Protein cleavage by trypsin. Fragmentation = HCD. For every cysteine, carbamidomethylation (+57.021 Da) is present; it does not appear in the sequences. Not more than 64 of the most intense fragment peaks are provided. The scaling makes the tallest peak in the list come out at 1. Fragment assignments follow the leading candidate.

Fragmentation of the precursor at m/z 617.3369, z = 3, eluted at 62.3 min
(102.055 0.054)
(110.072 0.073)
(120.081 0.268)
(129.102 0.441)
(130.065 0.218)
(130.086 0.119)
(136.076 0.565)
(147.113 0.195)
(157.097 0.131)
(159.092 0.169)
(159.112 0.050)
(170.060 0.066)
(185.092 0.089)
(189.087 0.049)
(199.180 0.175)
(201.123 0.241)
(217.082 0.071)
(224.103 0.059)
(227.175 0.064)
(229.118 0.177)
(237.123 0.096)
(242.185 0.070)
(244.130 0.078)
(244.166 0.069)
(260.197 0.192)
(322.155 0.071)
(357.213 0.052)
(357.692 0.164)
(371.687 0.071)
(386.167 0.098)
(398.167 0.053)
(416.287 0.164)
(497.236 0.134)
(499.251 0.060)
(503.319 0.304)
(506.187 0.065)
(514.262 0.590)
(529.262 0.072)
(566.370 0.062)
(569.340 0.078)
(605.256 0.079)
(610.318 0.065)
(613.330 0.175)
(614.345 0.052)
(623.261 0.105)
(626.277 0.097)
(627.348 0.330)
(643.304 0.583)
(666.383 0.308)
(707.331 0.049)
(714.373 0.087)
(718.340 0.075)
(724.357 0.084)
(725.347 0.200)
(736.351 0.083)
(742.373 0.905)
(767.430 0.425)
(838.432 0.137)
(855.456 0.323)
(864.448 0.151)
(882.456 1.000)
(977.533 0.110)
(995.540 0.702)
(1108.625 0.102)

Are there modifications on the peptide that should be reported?
Yes; deamidation on N10.

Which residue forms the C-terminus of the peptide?
Lysine, K.

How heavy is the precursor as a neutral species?
(m/z − 1.00728) × 3 = 1848.989 Da.

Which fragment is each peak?
147.113 → y1 +K
260.197 → y2 +L
416.287 → y4 +GV
503.319 → y5 +S
666.383 → y6 +Y
767.430 → y7 +T
882.456 → y8 +N[Deamidated]
995.540 → y9 +I
1108.625 → y10 +L
229.118 → b2 +DI
357.213 → b3 +K
529.262 → b5 +GD
643.304 → b6 +N
322.155 → b6 2+
742.373 → b7 +V
371.687 → b7 2+
855.456 → b8 +L
129.102 → y1-H2O
130.086 → y1-NH3
242.185 → y2-H2O
864.448 → y8-H2O
977.533 → y9-H2O
626.277 → b6-NH3
724.357 → b7-H2O
725.347 → b7-NH3
838.432 → b8-NH3
201.123 → a2
714.373 → a7
157.097 → internal GV
189.087 → internal N[Deamidated]T-CO
199.180 → internal LI-CO
217.082 → internal N[Deamidated]T
227.175 → internal LI
244.130 → internal SGV
386.167 → internal GDNV
136.076 → immonium Y

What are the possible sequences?
DIKGDNVLIN[Deamidated]TYSGVLK (confidence 99%)